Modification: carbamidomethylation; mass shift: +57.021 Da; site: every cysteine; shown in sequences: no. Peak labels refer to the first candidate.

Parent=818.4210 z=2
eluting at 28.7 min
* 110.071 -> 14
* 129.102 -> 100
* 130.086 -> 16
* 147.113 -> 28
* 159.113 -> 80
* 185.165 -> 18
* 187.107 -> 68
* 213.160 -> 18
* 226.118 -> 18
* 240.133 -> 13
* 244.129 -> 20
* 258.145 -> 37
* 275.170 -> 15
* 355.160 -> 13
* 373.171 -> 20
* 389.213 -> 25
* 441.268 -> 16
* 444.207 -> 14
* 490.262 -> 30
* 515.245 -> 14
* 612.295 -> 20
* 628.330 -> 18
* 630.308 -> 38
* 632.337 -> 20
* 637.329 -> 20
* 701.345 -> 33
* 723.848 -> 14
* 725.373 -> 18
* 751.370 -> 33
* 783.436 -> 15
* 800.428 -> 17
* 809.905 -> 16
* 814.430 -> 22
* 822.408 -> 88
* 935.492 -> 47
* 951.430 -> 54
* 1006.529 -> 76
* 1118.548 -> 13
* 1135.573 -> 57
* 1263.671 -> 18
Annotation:
129.102,y1-H2O
130.086,y1-NH3
147.113,y1
159.113,a2
187.107,b2
240.133,b3-H2O
244.129,internal DK
258.145,b3
275.170,y2
355.160,b4-H2O
373.171,b4
389.213,y3
444.207,internal ADKE
490.262,y4
612.295,b6-H2O
630.308,b6
632.337,y11++
637.329,y5
701.345,b7
725.373,y13++
751.370,y6
809.905,prec-NH3++
814.430,b8
822.408,y7
935.492,y8
1006.529,y9
1118.548,y10-NH3
1135.573,y10
1263.671,y11
Best hit: SVADKEAIANFTNQK - near certain
Error: +0.6 ppm | Matched intensity: 82% | Protein match: BMP-2-inducible protein kinase (BMP2K, Q9NSY1) | Position in protein: 599-613 | Order not shown by the fragments: S1-V2

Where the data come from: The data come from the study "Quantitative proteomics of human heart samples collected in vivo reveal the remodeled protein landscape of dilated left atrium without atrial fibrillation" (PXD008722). Taxonomy: Homo sapiens. Sample conditions: material: right atrium biopsy; clinical group: mitral valve regurgitation; fraction: 9. Digestion protease: trypsin. Mass spectrometer Q Exactive, fragmentation HCD.